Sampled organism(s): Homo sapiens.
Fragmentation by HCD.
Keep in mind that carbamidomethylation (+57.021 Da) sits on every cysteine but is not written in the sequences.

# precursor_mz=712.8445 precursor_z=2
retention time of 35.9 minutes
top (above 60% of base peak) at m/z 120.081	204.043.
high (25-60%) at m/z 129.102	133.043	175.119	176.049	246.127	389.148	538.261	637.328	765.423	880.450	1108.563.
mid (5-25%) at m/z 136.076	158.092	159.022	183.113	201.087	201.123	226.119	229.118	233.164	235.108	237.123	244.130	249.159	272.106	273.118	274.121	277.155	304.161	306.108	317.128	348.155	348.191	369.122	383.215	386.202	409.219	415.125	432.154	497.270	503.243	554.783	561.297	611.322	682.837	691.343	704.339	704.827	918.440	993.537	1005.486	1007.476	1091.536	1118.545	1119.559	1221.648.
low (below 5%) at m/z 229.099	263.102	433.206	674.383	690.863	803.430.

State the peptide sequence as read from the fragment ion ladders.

Precursor m/z 712.8445, charge 2+, neutral mass 1423.674 Da.

Reading the y ions from the C-terminus, with water plus a proton (19.018) as the start:
y1 175.119: +156.101 = R
y3 409.219: +234.100 = a gap that could be A + Y, or F + S, or H + P
y4 538.261: +129.042 = E
y5 637.328: +99.067 = V
y6 765.423: +128.095 = K
y7 880.450: +115.027 = D
y8 993.537: +113.087 = L/I
y9 1108.563: +115.026 = D
y10 1221.648: +113.085 = L/I
Spacing between the final y ion and MH+: 203.03 = C(+57.02) with the terminal +43.01

Here is the b series, read from the N-terminus and starting from a proton (1.007):
b1 204.043: +203.036 = C(+57.02) with the terminal +43.01
b2 317.128: +113.085 = L/I
b3 432.154: +115.026 = D

From these steps alone: (carb)-CLDLDKVE(234.100 Da)R. L stands for leucine or isoleucine, which have the same mass.

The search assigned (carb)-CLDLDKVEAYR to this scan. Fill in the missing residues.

AY weighs 234.100, for the gap of 234.100.
Total: 1423.677 Da calculated, 1423.674 Da from the precursor.

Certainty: high
Labelled peaks: {"imm. C(cam)": 133.043, "imm. Y": 136.076, "y(1)-NH3": 158.092, "y(1)": 175.119, "a(1)": 176.049, "internal EA": 201.087, "internal LD-CO": 201.123, "b(1)": 204.043, "internal LD": 229.118, "internal AY": 235.108, "internal DK": 244.130, "b(2)": 317.128, "y(6)^2": 383.215, "y(3)": 409.219, "b(3)": 432.154, "y(8)^2": 497.270, "y(4)": 538.261, "y(9)^2": 554.783, "y(10)^2": 611.322, "y(5)": 637.328, "y(6)": 765.423, "y(7)": 880.450, "y(8)": 993.537, "y(9)-NH3": 1091.536, "y(9)": 1108.563, "y(10)": 1221.648}